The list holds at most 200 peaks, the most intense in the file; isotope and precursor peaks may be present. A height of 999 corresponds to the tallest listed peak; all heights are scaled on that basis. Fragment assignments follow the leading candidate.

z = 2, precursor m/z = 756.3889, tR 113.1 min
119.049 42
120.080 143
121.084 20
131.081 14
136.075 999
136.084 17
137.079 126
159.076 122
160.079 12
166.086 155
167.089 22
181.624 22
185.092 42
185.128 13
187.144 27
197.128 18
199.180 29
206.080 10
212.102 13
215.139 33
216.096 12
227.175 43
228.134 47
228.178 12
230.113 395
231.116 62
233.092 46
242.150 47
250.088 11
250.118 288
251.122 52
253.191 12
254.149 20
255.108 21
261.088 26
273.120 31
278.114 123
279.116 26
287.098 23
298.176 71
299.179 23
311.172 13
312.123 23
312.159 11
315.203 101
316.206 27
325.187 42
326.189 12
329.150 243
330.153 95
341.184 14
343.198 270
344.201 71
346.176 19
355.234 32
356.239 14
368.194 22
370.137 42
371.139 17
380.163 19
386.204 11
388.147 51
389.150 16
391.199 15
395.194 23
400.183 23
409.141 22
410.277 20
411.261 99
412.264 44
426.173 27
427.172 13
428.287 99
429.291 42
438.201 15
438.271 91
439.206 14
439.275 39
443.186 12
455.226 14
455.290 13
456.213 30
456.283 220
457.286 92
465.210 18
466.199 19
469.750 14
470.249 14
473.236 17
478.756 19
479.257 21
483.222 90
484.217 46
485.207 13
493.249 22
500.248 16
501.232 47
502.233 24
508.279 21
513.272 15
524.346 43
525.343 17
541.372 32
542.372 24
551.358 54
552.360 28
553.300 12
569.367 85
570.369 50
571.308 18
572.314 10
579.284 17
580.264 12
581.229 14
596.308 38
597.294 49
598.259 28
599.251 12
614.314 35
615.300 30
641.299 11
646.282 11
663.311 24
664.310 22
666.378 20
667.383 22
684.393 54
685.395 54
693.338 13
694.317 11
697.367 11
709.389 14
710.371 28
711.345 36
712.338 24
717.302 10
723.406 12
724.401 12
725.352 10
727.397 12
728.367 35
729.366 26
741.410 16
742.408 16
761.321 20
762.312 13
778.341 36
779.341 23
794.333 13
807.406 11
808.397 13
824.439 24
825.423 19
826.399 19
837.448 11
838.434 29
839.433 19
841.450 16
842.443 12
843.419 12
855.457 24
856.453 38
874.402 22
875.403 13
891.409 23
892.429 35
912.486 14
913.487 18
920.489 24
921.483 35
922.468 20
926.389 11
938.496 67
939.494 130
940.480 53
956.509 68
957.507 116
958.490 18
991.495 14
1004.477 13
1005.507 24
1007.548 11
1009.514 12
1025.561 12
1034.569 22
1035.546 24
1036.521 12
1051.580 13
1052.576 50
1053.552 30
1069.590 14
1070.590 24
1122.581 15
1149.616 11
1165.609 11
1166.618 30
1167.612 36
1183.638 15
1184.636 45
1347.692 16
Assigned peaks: 166.09 (y1 +F), 329.15 (y2 +Y), 159.08 (b2 +TG), 230.11 (b3 +A), 343.20 (b4 +L), 456.28 (b5 +L), 569.37 (b6 +L), 684.39 (b7 +D), 741.41 (b8 +G), 855.46 (b9 +N), 956.51 (b10 +T), 1069.59 (b11 +L), 1183.64 (b12 +N), 926.39 (y8-NH3), 212.10 (b3-H2O), 325.19 (b4-H2O), 438.27 (b5-H2O), 551.36 (b6-H2O), 666.38 (b7-H2O), 723.41 (b8-H2O), 837.45 (b9-H2O), 838.43 (b9-NH3), 938.50 (b10-H2O), 1051.58 (b11-H2O), 131.08 (a2), 315.20 (a4), 428.29 (a5), 541.37 (a6), 185.13 (int(AL)), 187.14 (int(TL-CO)), 197.13 (int(TL-H2O)), 199.18 (int(LL-CO)), 215.14 (int(TL)), 216.10 (int(NT)), 227.18 (int(LL)), 228.13 (int(LN)), 242.15 (int(GAL)), 250.12 (int(NY-CO)), 255.11 (int(GNT-H2O)), 273.12 (int(GNT)), 278.11 (int(NY)), 287.10 (int(DGN)), 355.23 (int(GALL)), 386.20 (int(GNTL)), 388.15 (int(DGNT)), 391.20 (int(LNY)), 400.18 (int(LDGN)), 455.29 (int(LLLD)), 120.08 (immonium F), 136.08 (immonium Y), 121.08 (immonium F+i), 137.08 (immonium Y+i), 160.08 (b2+i), 167.09 (y1+i), 228.18 (int(LL)+i), 231.12 (b3+i), 251.12 (int(NY-CO)+i), 279.12 (int(NY)+i), 316.21 (a4+i), 326.19 (b4-H2O+i), 330.15 (y2+i), 344.20 (b4+i), 356.24 (int(GALL)+i), 389.15 (int(DGNT)+i), 429.29 (a5+i), 439.28 (b5-H2O+i), 457.29 (b5+i), 542.37 (a6+i), 552.36 (b6-H2O+i), 570.37 (b6+i), 839.43 (b9-NH3+i)
Candidates:
1. TGALLLDGNTLNYF (0.99)
Modifications: none | Chemical formula: C69H106N16O22 | Theoretical neutral mass: 1510.7668 Da | Explained intensity: 62% | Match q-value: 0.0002 | Neutral mass: 1510.763 Da | Peptide ends: one end was not made by the enzyme | Order taken from the database: T1-G2

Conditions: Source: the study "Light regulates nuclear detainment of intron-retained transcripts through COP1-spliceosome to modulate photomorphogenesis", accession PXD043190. Organism: Arabidopsis thaliana. Conditions of this sample: genotype: DCS2 overexpression (YFP tag); treatment: immunoprecipitation bait DCS2 (YFP tag). Enzyme: trypsin. Peptides were fragmented with HCD and the spectra were recorded on Orbitrap Fusion.